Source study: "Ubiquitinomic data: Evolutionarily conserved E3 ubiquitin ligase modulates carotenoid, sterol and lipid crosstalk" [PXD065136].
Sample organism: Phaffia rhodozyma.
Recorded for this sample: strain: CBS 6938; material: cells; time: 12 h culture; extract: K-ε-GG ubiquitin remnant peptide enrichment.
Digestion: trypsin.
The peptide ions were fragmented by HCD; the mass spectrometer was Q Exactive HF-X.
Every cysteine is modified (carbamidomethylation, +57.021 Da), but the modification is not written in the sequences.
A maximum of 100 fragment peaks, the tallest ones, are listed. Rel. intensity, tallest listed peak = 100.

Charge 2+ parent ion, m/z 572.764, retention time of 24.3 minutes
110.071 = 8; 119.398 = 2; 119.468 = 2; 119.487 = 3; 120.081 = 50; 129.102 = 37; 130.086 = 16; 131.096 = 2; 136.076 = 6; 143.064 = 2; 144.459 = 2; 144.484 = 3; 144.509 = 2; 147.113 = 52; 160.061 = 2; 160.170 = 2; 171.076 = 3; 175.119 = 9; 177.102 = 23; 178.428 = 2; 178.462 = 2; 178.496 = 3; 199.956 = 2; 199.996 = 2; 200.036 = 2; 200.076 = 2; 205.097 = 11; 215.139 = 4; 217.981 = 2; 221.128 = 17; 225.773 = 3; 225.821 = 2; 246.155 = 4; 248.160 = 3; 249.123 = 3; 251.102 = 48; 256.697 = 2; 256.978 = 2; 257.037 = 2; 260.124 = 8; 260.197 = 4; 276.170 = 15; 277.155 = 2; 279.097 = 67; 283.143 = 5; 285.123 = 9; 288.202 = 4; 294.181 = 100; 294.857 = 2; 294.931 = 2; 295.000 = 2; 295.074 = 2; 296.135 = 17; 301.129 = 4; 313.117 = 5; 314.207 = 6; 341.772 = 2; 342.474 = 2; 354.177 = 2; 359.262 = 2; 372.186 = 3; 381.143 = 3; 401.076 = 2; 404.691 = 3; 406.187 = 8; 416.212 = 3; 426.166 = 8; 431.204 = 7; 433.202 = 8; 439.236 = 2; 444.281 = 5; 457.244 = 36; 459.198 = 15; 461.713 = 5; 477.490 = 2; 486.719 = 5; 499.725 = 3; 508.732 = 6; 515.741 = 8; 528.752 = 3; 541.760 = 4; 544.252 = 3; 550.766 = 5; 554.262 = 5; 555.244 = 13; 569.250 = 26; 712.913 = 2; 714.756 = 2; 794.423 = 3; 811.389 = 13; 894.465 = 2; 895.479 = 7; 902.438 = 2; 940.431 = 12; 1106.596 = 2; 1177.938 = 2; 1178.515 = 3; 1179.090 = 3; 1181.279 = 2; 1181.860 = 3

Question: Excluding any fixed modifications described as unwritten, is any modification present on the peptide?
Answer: The answer is yes: a diglycine remnant of ubiquitin on K4.

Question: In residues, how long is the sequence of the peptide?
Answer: 8 amino acid residues.

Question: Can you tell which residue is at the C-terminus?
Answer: Arginine [R].

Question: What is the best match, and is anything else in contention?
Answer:
* GFEK[GG]YCAR | 0.99

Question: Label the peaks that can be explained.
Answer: 120.081: imm(F), 569.250: y4, 177.102: a2, 811.389: y5, 940.431: y6, 205.097: b2, 175.119: y1, 406.187: y3, 136.076: imm(Y), 461.713: y6-H2O²⁺, 246.155: y2, 544.252: y7²⁺

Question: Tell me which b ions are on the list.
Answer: b2.

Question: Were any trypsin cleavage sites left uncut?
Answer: No site was missed.

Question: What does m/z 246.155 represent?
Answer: Ion y2 is the peak at m/z 246.155: the last 2 residues (AR), charge 1+.